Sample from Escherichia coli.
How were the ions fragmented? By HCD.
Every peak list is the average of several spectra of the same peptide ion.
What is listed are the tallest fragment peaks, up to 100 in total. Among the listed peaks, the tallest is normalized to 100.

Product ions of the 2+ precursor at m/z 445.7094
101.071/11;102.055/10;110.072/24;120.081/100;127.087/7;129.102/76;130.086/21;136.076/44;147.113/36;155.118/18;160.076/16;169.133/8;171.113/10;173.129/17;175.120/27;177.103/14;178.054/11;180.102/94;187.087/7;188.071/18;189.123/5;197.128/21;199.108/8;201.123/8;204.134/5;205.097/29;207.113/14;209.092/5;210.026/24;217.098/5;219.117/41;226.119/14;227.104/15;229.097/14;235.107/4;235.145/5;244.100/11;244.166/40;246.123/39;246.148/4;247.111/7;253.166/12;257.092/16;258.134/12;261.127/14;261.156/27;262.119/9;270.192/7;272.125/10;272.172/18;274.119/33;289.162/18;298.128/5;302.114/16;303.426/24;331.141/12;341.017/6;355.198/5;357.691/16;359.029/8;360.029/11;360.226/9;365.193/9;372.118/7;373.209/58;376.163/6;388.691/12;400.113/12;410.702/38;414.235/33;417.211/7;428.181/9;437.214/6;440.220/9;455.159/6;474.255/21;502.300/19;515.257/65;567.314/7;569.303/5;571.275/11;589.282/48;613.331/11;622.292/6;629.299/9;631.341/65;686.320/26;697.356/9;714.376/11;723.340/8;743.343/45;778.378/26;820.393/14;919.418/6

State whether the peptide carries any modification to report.
Negative.

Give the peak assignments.
ion	m/z
imm F	120.081
y_4	515.257
y_7	743.343
b_2	205.097
y_1	175.120
y_6	686.320
y_2	289.162
a_2	177.103
int(GGN)	229.097
y_4 2+	258.134
imm E	102.055
b_3	262.119
y_5	629.299
b_2-H2O	187.087
b_4	376.163

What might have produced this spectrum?
1. FGGNPENR, high

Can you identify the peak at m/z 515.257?
It is y_4 at m/z 515.257: the last 4 residues (PENR), charge 1+.

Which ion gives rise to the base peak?
The ion imm F accounts for m/z 120.081: the immonium ion of phenylalanine.